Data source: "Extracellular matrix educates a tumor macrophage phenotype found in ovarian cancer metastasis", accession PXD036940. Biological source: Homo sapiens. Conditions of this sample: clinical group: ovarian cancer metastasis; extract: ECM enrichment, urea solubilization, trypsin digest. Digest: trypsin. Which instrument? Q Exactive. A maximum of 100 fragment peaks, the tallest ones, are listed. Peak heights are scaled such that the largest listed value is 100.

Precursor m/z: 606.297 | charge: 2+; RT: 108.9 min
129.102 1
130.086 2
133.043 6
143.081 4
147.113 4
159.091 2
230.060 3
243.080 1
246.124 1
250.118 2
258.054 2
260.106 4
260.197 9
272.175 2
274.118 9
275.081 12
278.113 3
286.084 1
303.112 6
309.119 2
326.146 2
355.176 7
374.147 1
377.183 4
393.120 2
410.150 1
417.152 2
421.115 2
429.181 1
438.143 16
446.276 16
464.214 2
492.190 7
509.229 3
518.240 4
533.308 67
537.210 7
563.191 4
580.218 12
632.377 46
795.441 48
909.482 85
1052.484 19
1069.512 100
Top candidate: [+43.0058]-VC[+57.0215]NYVSWIK - 65%
Precursor neutral mass: 1210.579 Da
Identified fragments: 129.10 -> y1-H2O, 130.09 -> y1-NH3, 133.04 -> imm(C(cam)), 143.08 -> b1, 147.11 -> y1, 159.09 -> imm(W), 246.12 -> int. SW-CO, 250.12 -> int. NY-CO, 260.20 -> y2, 274.12 -> int. SW, 275.08 -> int. C[+57.0215]N, 278.11 -> int. NY, 303.11 -> b2, 377.18 -> int. NYV, 417.15 -> b3, 438.14 -> int. C[+57.0215]NY, 446.28 -> y3, 464.21 -> int. NYVS, 533.31 -> y4, 537.21 -> int. C[+57.0215]NYV, 563.19 -> b4-NH3, 580.22 -> b4, 632.38 -> y5, 795.44 -> y6, 909.48 -> y7, 1052.48 -> y8-NH3, 1069.51 -> y8